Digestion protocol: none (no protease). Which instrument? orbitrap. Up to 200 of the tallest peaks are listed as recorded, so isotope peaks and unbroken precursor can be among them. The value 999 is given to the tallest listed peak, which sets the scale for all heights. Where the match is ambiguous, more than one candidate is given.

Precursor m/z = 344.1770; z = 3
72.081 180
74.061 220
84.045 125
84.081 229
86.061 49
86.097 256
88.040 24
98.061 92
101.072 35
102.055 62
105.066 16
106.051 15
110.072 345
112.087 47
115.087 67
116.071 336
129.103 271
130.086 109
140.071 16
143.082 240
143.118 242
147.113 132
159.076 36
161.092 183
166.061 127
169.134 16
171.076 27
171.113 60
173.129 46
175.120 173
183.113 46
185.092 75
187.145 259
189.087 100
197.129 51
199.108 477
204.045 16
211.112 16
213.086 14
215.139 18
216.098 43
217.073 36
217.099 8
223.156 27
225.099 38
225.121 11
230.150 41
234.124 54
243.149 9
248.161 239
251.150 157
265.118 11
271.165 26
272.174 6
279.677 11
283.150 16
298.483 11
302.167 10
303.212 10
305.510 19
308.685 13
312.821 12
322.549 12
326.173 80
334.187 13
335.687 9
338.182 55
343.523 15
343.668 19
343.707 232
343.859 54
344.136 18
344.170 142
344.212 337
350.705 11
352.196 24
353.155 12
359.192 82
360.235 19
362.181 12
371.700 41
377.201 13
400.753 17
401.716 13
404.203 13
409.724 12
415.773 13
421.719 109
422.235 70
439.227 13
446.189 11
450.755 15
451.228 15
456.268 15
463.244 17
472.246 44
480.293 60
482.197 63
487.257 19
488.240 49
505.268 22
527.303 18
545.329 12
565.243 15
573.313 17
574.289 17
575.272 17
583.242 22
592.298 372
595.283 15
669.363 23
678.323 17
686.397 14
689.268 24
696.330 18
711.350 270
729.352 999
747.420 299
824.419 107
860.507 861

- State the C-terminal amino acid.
  K, that is, lysine.

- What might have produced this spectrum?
  STIHSQETK
ID confidence: 99%

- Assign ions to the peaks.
  729.352 y6; 592.298 y5; 110.072 imm H; 116.071 y2-NH3 2+; 129.103 y1-H2O; 711.350 y6-H2O; 187.145 internal TI-CO; 86.097 imm L/I; 248.161 y2; 84.081 imm K-NH3; 74.061 y1 2+; 161.092 a2; 251.150 internal IH; 147.113 y1; 84.045 imm E-H2O; 421.719 y7 2+; 130.086 y1-NH3; 824.419 y7-H2O; 189.087 b2; 359.192 y3-H2O; 482.197 internal HSQE; 102.055 imm E; 338.182 internal IHS; 197.129 internal TI-H2O; 488.240 y4-NH3; 472.246 y8 2+; 216.098 internal SQ; 230.150 y2-H2O; 225.099 internal HS; 101.072 imm Q; 171.076 b2-H2O; 223.156 internal IH-CO; 352.196 internal TIH; 505.268 y4; 487.257 y4-H2O; 215.139 internal TI; 463.244 y8-H2O 2+; 575.272 y5-NH3; 574.289 y5-H2O; 211.112 b4-H2O 2+; 377.201 y3; 334.187 internal TIH-H2O; 439.227 b4; 353.155 internal HSQ; 446.189 internal SQET; 302.167 b3; 217.099 internal SQ iso1

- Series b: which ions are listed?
  b2, b3 and b4.

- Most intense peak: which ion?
  At m/z 729.352: y6, corresponding to the last 6 residues (HSQETK), charge 1+.

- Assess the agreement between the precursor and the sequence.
  Expected m/z 344.1770; deviation +0.1 ppm.

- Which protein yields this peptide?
  Ubiquitin carboxyl-terminal hydrolase 33 (USP33, Q8TEY7), residues 92 to 100.